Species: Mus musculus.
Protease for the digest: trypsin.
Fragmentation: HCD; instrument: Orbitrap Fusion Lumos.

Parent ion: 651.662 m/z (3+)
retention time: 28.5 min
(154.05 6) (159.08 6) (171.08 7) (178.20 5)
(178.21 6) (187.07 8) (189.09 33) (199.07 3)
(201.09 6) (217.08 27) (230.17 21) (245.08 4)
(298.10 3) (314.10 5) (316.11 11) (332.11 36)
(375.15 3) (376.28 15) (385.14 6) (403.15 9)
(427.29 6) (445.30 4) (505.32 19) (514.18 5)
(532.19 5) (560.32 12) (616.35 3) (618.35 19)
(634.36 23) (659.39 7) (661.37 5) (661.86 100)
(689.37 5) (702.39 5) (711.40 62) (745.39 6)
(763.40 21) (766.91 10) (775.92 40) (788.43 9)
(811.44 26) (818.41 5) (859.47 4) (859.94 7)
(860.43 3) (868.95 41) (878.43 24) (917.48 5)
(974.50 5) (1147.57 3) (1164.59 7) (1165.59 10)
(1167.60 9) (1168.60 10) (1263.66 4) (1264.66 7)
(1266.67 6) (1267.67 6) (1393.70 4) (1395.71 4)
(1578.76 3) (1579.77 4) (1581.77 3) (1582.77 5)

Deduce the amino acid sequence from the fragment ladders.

Precursor record: m/z 651.662 | charge 3+ | neutral mass 1951.964 Da.

The y ladder begins at 19.018 (water plus a proton) and is read from the C-terminus:
y1 376.28: +357.26 = K(+229.16)
y2 505.32: +129.04 = E
y3 634.36: +129.04 = E
y4 763.40: +129.04 = E
y5 878.43: +115.03 = D
What is left from the last y ion to MH+: 1074.54 = an unresolved gap

The b ladder begins at 1.007 (a proton) and is read from the N-terminus:
b2 217.08: +216.07 = possibly D + T, or E + S
b3 332.11: +115.03 = D
b4 403.15: +71.04 = A
b5 532.19: +129.04 = E

Between the cleavages of b 532.19 and y 878.43, by the precursor mass: 543.36 = an unresolved gap

Combined: (216.07 Da)DAE(543.36 Da)DEEEK(+229.16). These steps give only the mass of each gap.

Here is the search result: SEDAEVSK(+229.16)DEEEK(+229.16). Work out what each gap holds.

The gap of 216.07 is SE, calculated 216.075.
The gap of 543.36 is VSK(+229.16), calculated 543.358.
The whole peptide comes to 1951.963 Da, against 1951.964 measured.

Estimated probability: 99%
Assigned peaks:
* 159.08 = int. DA-CO
* 187.07 = int. DA
* 189.09 = a2
* 199.07 = b2-H2O
* 201.09 = int. AE
* 217.08 = b2
* 230.17 = whole tag
* 245.08 = int. ED
* 298.10 = int. EDA-H2O
* 314.10 = b3-H2O
* 316.11 = int. EDA
* 332.11 = b3
* 375.15 = a4
* 376.28 = y1
* 385.14 = b4-H2O
* 403.15 = b4
* 427.29 = int. SK(+229.16)-H2O
* 445.30 = int. SK(+229.16)
* 505.32 = y2
* 514.18 = b5-H2O
* 532.19 = b5
* 560.32 = int. SK(+229.16)D
* 616.35 = y3-H2O
* 618.35 = y6(2+)
* 634.36 = y3
* 659.39 = int. VSK(+229.16)D
* 661.86 = y7(2+)
* 689.37 = int. SK(+229.16)DE
* 702.39 = y8-H2O(2+)
* 711.40 = y8(2+)
* 745.39 = y4-H2O
* 763.40 = y4
* 766.91 = y9-H2O(2+)
* 775.92 = y9(2+)
* 811.44 = y10(2+)
* 859.94 = y11-H2O(2+)
* 860.43 = y5-H2O
* 868.95 = y11(2+)
* 878.43 = y5